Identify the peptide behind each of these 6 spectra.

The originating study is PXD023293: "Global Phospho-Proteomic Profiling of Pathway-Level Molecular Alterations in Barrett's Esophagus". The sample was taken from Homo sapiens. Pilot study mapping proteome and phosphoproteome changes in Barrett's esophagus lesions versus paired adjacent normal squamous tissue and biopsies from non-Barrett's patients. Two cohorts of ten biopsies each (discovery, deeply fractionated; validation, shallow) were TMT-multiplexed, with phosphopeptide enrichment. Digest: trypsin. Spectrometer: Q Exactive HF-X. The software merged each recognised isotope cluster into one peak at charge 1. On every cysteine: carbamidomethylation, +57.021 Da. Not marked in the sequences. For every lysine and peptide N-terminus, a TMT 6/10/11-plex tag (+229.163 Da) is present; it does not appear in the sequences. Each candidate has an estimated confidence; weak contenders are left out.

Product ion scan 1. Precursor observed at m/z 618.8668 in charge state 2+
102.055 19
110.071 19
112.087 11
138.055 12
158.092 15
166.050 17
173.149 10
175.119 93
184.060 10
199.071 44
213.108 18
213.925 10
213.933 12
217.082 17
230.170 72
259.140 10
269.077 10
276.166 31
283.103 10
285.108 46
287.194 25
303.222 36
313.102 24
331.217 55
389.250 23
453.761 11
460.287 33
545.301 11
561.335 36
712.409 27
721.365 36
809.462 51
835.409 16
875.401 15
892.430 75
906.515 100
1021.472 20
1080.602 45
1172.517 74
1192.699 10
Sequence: TPPPAAVAQR (90%)
Formula: C52[13C]4H94N15[15N]O15; Calculated monoisotopic mass: 1235.7189 Da
Matched peaks:
906.515 → y(9)+
175.119 → y(1)+
230.170 → tag ion
331.217 → b(1)+
809.462 → y(8)+
303.222 → a(1)+
712.409 → y(7)+
158.092 → y(1)-NH3+
453.761 → y(9)++
112.087 → immonium R-NH3

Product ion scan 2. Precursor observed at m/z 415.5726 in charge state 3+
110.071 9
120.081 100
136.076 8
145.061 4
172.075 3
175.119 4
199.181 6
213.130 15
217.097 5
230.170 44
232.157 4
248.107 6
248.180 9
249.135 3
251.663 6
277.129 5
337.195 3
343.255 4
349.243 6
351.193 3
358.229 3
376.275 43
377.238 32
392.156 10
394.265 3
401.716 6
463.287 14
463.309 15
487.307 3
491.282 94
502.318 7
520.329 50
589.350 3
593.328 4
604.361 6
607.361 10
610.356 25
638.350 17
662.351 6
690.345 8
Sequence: FNFSGSK (99%)
Formula: C52[13C]8H91N11[15N]2O15; Calculated monoisotopic mass: 1243.6967 Da
Matched peaks:
120.081 → immonium F
491.282 → b(2)+
520.329 → y(3)+
230.170 → tag ion
376.275 → y(1)+
377.238 → b(1)+
610.356 → a(3)+
638.350 → b(3)+
463.309 → y(2)+
463.287 → a(2)+
607.361 → y(4)+
502.318 → y(3)-H2O+
349.243 → a(1)+
251.663 → y(3)-H2O++
232.157 → y(2)++
145.061 → SG internal
589.350 → y(4)-H2O+

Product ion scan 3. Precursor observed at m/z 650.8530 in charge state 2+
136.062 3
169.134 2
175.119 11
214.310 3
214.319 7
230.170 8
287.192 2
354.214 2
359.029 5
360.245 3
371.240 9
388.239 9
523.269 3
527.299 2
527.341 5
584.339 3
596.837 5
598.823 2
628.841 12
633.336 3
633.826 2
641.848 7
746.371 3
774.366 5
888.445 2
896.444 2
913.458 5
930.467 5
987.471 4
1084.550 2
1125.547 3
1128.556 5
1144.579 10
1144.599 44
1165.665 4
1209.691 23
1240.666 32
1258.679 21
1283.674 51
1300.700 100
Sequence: GTPCERPVR (99%)
Formula: C51[13C]4H94N17[15N]O16S; Calculated monoisotopic mass: 1299.6920 Da
Matched peaks:
1300.700 → parent+
175.119 → y(1)+
388.239 → b(2)+
371.240 → y(3)+
230.170 → tag ion
641.848 → parent-H2O++
774.366 → b(5)+
527.341 → y(4)+
930.467 → b(6)+
360.245 → a(2)+
746.371 → a(5)+
287.192 → b(1)+
896.444 → y(7)-NH3+
354.214 → y(3)-NH3+

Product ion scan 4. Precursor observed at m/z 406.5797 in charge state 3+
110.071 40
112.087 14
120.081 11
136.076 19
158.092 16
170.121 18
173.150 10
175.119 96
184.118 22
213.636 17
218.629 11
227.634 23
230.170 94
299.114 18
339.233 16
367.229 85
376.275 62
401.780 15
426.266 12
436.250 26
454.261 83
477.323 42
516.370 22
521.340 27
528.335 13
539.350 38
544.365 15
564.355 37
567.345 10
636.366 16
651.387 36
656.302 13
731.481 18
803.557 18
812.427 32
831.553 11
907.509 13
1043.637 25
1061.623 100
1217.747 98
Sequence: HSLSSTK (99%)
Formula: C47[13C]8H94N12[15N]2O16; Calculated monoisotopic mass: 1216.7181 Da
Matched peaks:
230.170 → tag ion
367.229 → b(1)+
454.261 → b(2)+
376.275 → y(1)+
477.323 → y(2)+
110.071 → immonium H
539.350 → a(3)+
564.355 → y(3)+
651.387 → y(4)+
436.250 → b(2)-H2O+
227.634 → b(2)++
184.118 → b(1)++
339.233 → a(1)+
636.366 → b(4)-H2O+
426.266 → a(2)+
218.629 → b(2)-H2O++
567.345 → b(3)+

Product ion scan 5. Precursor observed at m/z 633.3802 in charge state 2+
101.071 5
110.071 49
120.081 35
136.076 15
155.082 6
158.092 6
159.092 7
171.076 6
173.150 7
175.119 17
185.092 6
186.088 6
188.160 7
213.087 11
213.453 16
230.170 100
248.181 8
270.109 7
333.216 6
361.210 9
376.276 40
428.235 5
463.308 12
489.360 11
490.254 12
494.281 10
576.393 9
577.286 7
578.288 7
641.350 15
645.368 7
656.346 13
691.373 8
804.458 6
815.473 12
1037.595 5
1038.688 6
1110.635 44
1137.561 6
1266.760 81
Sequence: MESILSK (90%)
Formula: C50[13C]8H102N10[15N]2O16S; Calculated monoisotopic mass: 1264.7467 Da
Matched peaks:
230.170 → tag ion
376.276 → y(1)+
463.308 → y(2)+
490.254 → b(2)+
576.393 → y(3)+
361.210 → b(1)+
577.286 → b(3)+
333.216 → a(1)+

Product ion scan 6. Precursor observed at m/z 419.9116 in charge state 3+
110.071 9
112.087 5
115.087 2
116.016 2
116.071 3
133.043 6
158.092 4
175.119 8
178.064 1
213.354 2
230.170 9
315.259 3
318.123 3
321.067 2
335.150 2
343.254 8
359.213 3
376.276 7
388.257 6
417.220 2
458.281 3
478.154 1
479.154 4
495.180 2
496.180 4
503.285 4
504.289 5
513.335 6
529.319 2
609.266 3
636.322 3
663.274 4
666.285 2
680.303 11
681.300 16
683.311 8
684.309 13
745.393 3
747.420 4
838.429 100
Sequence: EVATDHK (90%)
Formula: C49[13C]8H94N12[15N]2O17; Calculated monoisotopic mass: 1256.7130 Da
Matched peaks:
230.170 → tag ion
110.071 → immonium H
376.276 → y(1)+
513.335 → y(2)+
458.281 → b(2)+
745.393 → b(5)+
359.213 → b(1)+
529.319 → b(3)+